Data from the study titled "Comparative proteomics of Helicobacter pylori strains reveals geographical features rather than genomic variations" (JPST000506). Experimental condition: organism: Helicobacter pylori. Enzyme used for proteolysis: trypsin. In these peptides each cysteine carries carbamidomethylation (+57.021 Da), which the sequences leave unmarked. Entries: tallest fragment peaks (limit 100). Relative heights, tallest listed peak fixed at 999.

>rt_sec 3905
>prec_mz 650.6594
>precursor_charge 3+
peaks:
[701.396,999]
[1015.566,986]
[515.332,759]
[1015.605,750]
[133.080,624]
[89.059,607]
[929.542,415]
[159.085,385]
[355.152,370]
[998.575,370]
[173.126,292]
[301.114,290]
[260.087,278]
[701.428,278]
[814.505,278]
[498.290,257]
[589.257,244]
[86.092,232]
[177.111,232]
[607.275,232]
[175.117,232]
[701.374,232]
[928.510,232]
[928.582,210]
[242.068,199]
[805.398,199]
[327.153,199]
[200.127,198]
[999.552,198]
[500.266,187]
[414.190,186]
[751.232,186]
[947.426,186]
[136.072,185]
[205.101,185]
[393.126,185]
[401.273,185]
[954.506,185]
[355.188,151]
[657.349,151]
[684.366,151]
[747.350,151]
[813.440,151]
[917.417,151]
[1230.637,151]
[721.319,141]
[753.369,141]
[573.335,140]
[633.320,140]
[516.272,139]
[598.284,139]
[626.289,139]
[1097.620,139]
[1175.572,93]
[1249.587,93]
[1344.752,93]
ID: N(+0.98)GSIAYNDVSNLWNIIR
Reliability: 0.95
PTMs: deamidation on N1
Formula: C86H132N24O28
Monoisotopic mass: 1948.9643 Da
Intensity explained: 30%
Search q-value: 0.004
Measured neutral mass: 1948.956 Da
Residues the ladder does not order: N1-S3, I4-Y6, D8-V9, S10-N11, N14-I16
Assigned peaks:
ion	m/z
y1+	175.12
b3+	260.09
y4+	515.33
b6-H2O+	589.26
b6+	607.28
y5+	701.40
b7+	721.32
y6+	814.51
b9-H2O+	917.42
y8+	1015.57
y9-NH3+	1097.62
b12+	1249.59